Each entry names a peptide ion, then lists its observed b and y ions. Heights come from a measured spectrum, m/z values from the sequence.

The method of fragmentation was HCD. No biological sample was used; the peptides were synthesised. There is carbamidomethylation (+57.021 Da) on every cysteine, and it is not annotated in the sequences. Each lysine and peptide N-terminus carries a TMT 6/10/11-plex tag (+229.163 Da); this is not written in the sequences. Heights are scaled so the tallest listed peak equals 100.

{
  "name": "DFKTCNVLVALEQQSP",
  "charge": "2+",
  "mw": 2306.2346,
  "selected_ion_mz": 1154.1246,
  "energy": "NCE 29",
  "m_z": [116.07, 203.10, 331.16, 345.20, 459.22, 492.27, 588.26, 701.35, 718.90, 768.44, 772.38, 803.96, 849.52, 860.50, 871.45, 925.02, 950.57, 989.05, 1053.08, 1096.59, 1110.60, 1224.64, 1323.71, 1436.80, 1535.87, 1606.90, 1719.99, 1849.03, 1977.09],
  "rel_int": [6, 6, 6, 11, 5, 2, 2, 2, 47, 83, 4, 100, 4, 53, 2, 73, 2, 57, 80, 77, 2, 5, 11, 15, 21, 11, 7, 6, 2],
  "label": ["y1", "y2", "y3", "b1", "y4", "b2", "y5", "y6", "b8++", "b9++", "y7", "b10++", "b3", "b11++", "y8", "b12++", "b4", "b13++", "b14++", "b15++", "b5", "b6", "b7", "b8", "b9", "b10", "b11", "b12", "b13"]
}

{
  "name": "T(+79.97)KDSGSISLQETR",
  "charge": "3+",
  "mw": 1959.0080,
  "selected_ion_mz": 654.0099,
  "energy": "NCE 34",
  "m_z": [175.12, 276.17, 384.72, 405.21, 411.18, 442.24, 485.75, 514.26, 533.27, 557.78, 614.32, 646.35, 657.84, 714.38, 733.38, 775.42, 778.41, 842.93, 846.47, 893.46, 933.50, 990.52, 1077.55, 1192.58],
  "rel_int": [30, 100, 6, 5, 12, 53, 5, 4, 7, 5, 4, 6, 4, 3, 12, 14, 4, 6, 9, 2, 3, 5, 20, 3],
  "label": ["y1", "y2", "b2++", "y3", "b1", "b3++", "b4++", "b5++", "y4", "b6++", "b7++", "y5", "b8++", "b9++", "y6", "y12++", "b10++", "b11++", "y7", "b12++", "y8", "y9", "y10", "y11"]
}

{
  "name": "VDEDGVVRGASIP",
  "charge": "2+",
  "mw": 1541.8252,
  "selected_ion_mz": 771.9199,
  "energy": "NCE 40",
  "m_z": [116.07, 329.24, 444.27, 550.30, 573.31, 578.81, 614.33, 657.85, 688.34, 699.41, 714.39, 745.36, 844.42, 855.50, 943.49, 970.53, 1099.59, 1214.60, 1314.69],
  "rel_int": [30, 31, 57, 14, 10, 5, 8, 47, 61, 4, 15, 36, 63, 100, 25, 14, 33, 16, 3],
  "label": ["y1", "b1", "b2", "b8++", "b3", "b9++", "b10++", "b11++", "b4", "y7", "b12++", "b5", "b6", "y9", "b7", "y10", "b8", "y12", "b11"]
}

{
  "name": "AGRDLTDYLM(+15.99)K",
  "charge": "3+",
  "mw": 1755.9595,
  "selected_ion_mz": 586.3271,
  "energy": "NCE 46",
  "m_z": [257.67, 301.21, 315.18, 358.23, 371.72, 376.28, 400.23, 422.25, 457.75, 479.76, 514.33, 523.31, 561.29, 617.84, 629.36, 636.40, 799.46, 958.52, 1121.58],
  "rel_int": [11, 4, 41, 7, 2, 33, 5, 6, 7, 100, 2, 3, 9, 3, 2, 1, 1, 11, 2],
  "label": ["b3++", "b1", "b4++", "b2", "b5++", "y1", "y4++", "b6++", "y5++", "b7++", "b3", "y2", "b8++", "b9++", "b4", "y3", "y4", "b7", "b8"]
}

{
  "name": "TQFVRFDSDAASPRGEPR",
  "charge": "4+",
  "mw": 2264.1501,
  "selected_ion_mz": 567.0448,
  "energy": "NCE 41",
  "m_z": [175.12, 272.17, 331.22, 356.20, 431.26, 458.24, 459.28, 470.75, 528.27, 562.31, 571.78, 603.31, 605.82, 606.34, 614.34, 622.32, 629.29, 645.65, 663.34, 665.34, 697.69, 698.86, 702.83, 705.41, 734.38, 777.89],
  "rel_int": [30, 100, 5, 3, 8, 8, 18, 20, 2, 19, 10, 3, 3, 16, 1, 2, 5, 1, 54, 16, 2, 14, 5, 5, 7, 4],
  "label": ["y1", "y2", "b1", "y6++", "b5++", "y4", "b2", "y9++", "y10++", "b7++", "y11++", "b14+++", "b8++", "b3", "y5", "b15+++", "y12++", "y17+++", "b9++", "b16+++", "b17+++", "b10++", "y13++", "b4", "b11++", "b12++"]
}

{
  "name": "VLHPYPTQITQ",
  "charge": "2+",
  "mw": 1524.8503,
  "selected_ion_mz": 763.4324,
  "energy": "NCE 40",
  "m_z": [147.08, 248.12, 329.24, 420.25, 442.32, 519.30, 579.38, 583.33, 676.43, 687.37, 839.50, 1165.66],
  "rel_int": [15, 15, 40, 19, 66, 2, 100, 2, 8, 3, 21, 2],
  "label": ["y1", "y2", "b1", "b5++", "b2", "b7++", "b3", "b8++", "b4", "y6", "b5", "b8"]
}

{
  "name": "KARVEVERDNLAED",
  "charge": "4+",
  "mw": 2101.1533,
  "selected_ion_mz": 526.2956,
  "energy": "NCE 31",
  "m_z": [134.04, 263.09, 334.12, 348.23, 424.27, 514.64, 552.66, 590.35, 614.03, 657.05, 1060.49],
  "rel_int": [31, 5, 2, 6, 2, 15, 10, 22, 100, 74, 1],
  "label": ["y1", "y2", "y3", "b5+++", "b7+++", "b9+++", "b10+++", "b11+++", "b12+++", "b13+++", "y9"]
}

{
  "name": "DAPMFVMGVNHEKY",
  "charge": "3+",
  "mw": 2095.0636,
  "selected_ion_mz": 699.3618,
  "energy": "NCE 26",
  "m_z": [345.20, 403.22, 416.23, 460.25, 509.78, 513.29, 538.29, 539.34, 603.81, 644.33, 653.34, 668.38, 714.85, 779.37, 791.40, 792.40, 805.44, 840.93, 876.44, 890.46, 919.48, 1018.55, 1021.50, 1075.57, 1078.53, 1206.61, 1291.64],
  "rel_int": [20, 97, 27, 100, 24, 4, 78, 66, 55, 43, 15, 81, 41, 38, 63, 19, 45, 9, 9, 43, 43, 4, 16, 18, 19, 7, 7],
  "label": ["b1", "y4++", "b2", "y5++", "y6++", "b3", "y7++", "y2", "y8++", "b4", "y9++", "y3", "b11++", "b12++", "b5", "y11++", "y4", "y12++", "y13++", "b6", "y5", "y6", "b7", "y7", "b8", "y8", "b10"]
}

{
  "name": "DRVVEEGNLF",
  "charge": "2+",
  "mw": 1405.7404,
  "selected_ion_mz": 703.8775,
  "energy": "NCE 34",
  "m_z": [166.09, 279.17, 345.20, 414.74, 479.26, 501.30, 507.77, 564.80, 600.37, 621.34, 699.44, 828.48, 957.52, 1014.54, 1062.56, 1128.58],
  "rel_int": [13, 10, 9, 15, 18, 4, 15, 100, 1, 19, 2, 3, 2, 4, 2, 15],
  "label": ["y1", "y2", "b1", "b5++", "b6++", "b2", "b7++", "b8++", "b3", "b9++", "b4", "b5", "b6", "b7", "y9", "b8"]
}